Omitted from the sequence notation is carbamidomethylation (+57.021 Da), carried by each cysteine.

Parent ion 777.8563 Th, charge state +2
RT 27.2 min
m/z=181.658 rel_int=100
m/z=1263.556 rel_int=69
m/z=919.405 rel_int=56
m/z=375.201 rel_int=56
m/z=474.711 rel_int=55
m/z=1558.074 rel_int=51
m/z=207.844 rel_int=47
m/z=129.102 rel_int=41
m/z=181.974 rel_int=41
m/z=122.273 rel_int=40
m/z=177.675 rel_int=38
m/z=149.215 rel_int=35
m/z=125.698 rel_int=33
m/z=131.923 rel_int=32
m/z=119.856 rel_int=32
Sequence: KYSEGAAAGTEDAER
Probability: 0.60
Other candidates: none
Observed mass: 1553.698 Da
Annotation:
y3: 375.201
y9: 919.405
y13: 1263.556

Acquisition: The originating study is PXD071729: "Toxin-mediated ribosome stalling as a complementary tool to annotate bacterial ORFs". Sample from Mycobacterium tuberculosis H37Rv. The sample was digested using trypsin. Instrument for these spectra: Orbitrap Eclipse.